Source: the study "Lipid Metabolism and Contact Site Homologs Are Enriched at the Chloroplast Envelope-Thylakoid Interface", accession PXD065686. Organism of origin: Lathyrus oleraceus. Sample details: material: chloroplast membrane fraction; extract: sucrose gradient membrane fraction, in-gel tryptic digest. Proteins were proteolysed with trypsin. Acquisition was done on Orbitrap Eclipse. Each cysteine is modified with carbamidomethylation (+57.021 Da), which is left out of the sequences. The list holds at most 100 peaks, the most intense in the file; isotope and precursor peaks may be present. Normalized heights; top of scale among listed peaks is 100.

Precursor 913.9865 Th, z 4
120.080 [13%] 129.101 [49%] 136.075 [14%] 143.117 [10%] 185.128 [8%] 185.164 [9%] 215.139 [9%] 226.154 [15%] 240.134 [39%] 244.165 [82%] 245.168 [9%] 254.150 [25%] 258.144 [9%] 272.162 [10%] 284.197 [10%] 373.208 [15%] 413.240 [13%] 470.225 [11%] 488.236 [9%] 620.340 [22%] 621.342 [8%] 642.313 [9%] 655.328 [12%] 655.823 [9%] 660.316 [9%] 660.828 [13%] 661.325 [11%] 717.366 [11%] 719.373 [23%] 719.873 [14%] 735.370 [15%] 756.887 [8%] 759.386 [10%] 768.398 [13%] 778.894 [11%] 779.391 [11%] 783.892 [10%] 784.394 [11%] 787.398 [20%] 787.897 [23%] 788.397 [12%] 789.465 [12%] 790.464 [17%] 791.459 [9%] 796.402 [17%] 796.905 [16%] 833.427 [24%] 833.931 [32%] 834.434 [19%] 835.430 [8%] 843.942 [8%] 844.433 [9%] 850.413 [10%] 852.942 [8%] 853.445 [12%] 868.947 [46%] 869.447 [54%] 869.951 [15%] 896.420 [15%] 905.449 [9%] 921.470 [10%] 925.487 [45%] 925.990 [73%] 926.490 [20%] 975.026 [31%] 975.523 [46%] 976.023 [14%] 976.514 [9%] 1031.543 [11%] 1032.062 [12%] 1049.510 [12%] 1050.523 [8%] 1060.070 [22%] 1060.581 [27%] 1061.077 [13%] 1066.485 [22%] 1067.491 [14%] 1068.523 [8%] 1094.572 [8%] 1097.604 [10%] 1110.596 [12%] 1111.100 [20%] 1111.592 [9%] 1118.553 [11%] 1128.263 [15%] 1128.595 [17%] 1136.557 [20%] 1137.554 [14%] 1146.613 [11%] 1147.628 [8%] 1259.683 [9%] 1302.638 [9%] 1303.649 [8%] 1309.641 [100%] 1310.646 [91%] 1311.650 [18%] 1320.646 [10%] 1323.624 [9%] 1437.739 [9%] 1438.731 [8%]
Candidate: ASITDATFKNSPSLTGLVLAVEKPGSFSVDYNVPK, probability 99%
Mods: none | Monoisotopic mass: 3651.9036 Da | Bond coverage: 22 of 34
Peaks accounted for:
imm(F)	120.080
y1-H2O	129.101
imm(Y)	136.075
internal LA	185.128
internal IT	215.139
y2-H2O	226.154
internal EK-H2O	240.134
y2	244.165
y2 isotope	245.168
b3-H2O	254.150
internal EK	258.144
b3	272.162
internal VLA	284.197
b4	373.208
internal LAVE	413.240
b5-H2O	470.225
b5	488.236
y5	620.340
y5 isotope	621.342
b7-H2O	642.313
y12 2+	655.328
b7	660.316
b13 2+	660.828
b13 2+ isotope	661.325
b14 2+	717.366
y13 2+	719.373
y13 2+ isotope	719.873
y6	735.370
b15-NH3 2+	759.386
y14 2+	783.892
y14 2+ isotope	784.394
b16-H2O 2+	787.398
b16-NH3 2+	787.897
b16-NH3 2+ isotope	788.397
b16 2+	796.402
b16 2+ isotope	796.905
y15 2+	833.427
y15 2+ isotope	833.931
y15 2+ 2nd isotope	834.434
b17-H2O 2+	843.942
b17-NH3 2+	844.433
b17 2+	852.942
b17 2+ isotope	853.445
y16 2+	868.947
y16 2+ isotope	869.447
y16 2+ 2nd isotope	869.951
y8	921.470
y17 2+	925.487
y17 2+ isotope	925.990
y17 2+ 2nd isotope	926.490
y18 2+	975.026
y18 2+ isotope	975.523
y18 2+ 2nd isotope	976.023
b10	1049.510
y20 2+	1060.070
y20 2+ isotope	1060.581
y20 2+ 2nd isotope	1061.077
y9	1068.523
y21 2+	1110.596
y21 2+ isotope	1111.100
y21 2+ 2nd isotope	1111.592
b11-H2O	1118.553
b11	1136.557
b11 isotope	1137.554
b13-H2O	1302.638
b13-H2O isotope	1303.649
y12	1309.641
y12 isotope	1310.646
y12 2nd isotope	1311.650
b13	1320.646
y13	1437.739
y13 isotope	1438.731